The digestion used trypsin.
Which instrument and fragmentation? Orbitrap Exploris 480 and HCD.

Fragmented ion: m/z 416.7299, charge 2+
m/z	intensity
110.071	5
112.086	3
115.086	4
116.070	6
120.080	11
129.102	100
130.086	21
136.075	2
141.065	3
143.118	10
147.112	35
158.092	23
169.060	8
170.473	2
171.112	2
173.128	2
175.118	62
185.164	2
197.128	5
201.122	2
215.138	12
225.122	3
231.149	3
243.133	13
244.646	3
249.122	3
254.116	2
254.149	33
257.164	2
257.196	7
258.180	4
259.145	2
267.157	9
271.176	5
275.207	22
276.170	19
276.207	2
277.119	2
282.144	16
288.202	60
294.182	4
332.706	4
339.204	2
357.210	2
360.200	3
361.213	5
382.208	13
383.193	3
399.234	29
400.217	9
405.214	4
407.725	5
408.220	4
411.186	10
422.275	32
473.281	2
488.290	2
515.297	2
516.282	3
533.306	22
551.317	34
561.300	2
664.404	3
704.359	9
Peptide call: [Glu->pyro-Glu]-EGIEFKK
Conf.: 90%
Mass error: -4.6 ppm
Intensity explained: 54%
Bond coverage: 6 of 6
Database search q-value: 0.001
Explained peaks:
  120.080 Imm-F
  129.102 y1-H2O
  130.086 y1-NH3
  141.065 a2
  147.112 y1
  169.060 b2
  254.149 a3
  257.196 y2-H2O
  258.180 y2-NH3
  267.157 y4-H2O++
  275.207 y2
  282.144 b3
  332.706 y5++
  361.213 y6++
  383.193 a4
  405.214 int EFK
  407.725 precursor-H2O++
  408.220 precursor-NH3++
  411.186 b4
  422.275 y3
  533.306 y4-H2O
  551.317 y4
  664.404 y5